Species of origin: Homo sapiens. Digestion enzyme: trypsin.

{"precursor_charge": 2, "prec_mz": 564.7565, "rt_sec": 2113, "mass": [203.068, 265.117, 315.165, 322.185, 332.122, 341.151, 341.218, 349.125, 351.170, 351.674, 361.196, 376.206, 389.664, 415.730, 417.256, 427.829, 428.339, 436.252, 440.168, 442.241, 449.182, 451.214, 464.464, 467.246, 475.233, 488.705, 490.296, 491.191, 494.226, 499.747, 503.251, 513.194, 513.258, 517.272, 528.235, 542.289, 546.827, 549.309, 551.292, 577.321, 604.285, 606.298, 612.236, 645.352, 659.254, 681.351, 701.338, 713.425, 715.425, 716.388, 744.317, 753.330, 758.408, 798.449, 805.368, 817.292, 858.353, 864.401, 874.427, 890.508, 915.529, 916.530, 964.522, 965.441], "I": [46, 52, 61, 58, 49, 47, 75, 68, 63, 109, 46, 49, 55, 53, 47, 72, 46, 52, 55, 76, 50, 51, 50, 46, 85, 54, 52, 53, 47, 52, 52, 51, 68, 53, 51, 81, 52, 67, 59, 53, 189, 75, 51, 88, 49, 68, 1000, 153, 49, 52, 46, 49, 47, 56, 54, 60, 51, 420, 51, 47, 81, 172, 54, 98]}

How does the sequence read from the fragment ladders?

The precursor ion at m/z 564.7565 carries charge 2+, so its neutral mass is 1127.498 Da.

In the y series, reading runs from the C-terminus and begins at water plus a proton (19.018):
y2 361.196: +342.178 = tentatively R + W, order unknown
y3 475.233: +114.037 = N
y4 604.285: +129.052 = E
y5 701.338: +97.053 = P
y6 864.401: +163.063 = Y
y7 965.441: +101.040 = T
From the final y ion to the whole peptide (MH+): 163.06 = Y

That gives YTYPEN<342.178>; these steps do not settle the rest.

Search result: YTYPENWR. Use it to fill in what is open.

WR accounts for the 342.178 gap (calc. 342.180).
Total: 1127.504 Da calculated, 1127.498 Da from the precursor.

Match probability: 0.99
Fragment ions: b2 (265.12), y5 2+ (351.17), y2 (361.20), y3 (475.23), y4 (604.29), y5 (701.34), y6 (864.40), y7 (965.44)